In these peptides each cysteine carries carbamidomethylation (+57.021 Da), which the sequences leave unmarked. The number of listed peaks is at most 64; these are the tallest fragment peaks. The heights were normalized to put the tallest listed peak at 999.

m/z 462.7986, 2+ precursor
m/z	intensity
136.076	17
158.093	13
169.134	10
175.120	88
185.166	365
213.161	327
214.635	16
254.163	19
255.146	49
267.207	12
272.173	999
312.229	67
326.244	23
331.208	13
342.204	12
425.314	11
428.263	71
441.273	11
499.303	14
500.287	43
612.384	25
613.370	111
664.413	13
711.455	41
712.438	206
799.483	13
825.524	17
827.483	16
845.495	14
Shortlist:
1. VLVLLN[+0.9840]PR (prob. 99%)
Elemental formula: C43H77N11O11; Monoisotopic mass: 923.5804 Da; Explained intensity: 90%; Cleavages seen: 6 of 7; Protein match: Sphingosine kinase 1 (SPHK1, Q9NYA1); Position in protein: 17-24; Organism: Homo sapiens; Residues whose order the peaks leave open: L5-N6
Peak annotations: y1-NH3 = 158.093, y1 = 175.120, a2 = 185.166, b2 = 213.161, y2-H2O = 254.163, y2-NH3 = 255.146, y2 = 272.173, b3 = 312.229, internal LVL = 326.244, internal LLN[+0.9840] = 342.204, b4 = 425.314, internal VLLN[+0.9840] = 441.273, y4 = 500.287, y5 = 613.370, y6 = 712.438, y7 = 825.524

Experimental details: Species sampled: Homo sapiens. Digest: trypsin. Fragmentation | HCD.